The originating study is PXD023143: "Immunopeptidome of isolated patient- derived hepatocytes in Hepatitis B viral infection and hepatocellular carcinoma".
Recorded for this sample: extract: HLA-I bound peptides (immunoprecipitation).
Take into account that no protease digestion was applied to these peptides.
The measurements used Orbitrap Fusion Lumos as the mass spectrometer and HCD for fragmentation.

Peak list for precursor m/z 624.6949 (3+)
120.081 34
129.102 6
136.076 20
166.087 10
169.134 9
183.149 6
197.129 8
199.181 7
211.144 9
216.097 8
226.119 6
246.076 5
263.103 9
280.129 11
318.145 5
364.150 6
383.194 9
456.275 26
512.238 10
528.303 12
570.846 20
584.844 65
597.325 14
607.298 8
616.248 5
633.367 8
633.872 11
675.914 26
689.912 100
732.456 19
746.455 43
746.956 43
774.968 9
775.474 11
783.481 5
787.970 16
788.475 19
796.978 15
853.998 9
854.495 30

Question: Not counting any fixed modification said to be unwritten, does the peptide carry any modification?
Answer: The answer is no.

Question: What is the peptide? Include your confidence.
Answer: VIRRTAVDSGIPLLTNF - almost certain

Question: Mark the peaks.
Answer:
| m/z | ion |
|---|---|
| 166.087 | y1 |
| 280.129 | y2 |
| 456.275 | b8 2+ |
| 528.303 | b10 2+ |
| 584.844 | b11 2+ |
| 633.367 | b12 2+ |
| 689.912 | b13 2+ |
| 746.455 | b14 2+ |
| 796.978 | b15 2+ |
| 853.998 | b16 2+ |
| 263.103 | y2-NH3 |
| 364.150 | y3-NH3 |
| 787.970 | b15-H2O 2+ |
| 183.149 | int IP-CO |
| 211.144 | int IP |
| 216.097 | int TN |
| 120.081 | F immonium |
| 633.872 | b12 2+ iso1 |
| 746.956 | b14 2+ iso1 |
| 788.475 | b15-H2O 2+ iso1 |

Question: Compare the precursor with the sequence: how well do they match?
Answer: That is an error of 0.0 ppm, since the calculated m/z is 624.6949.

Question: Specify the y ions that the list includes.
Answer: y1 and y2.

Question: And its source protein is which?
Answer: Carbamoyl-phosphate synthase [ammonia], mitochondrial (CPS1, P31327), residues 1451 to 1467.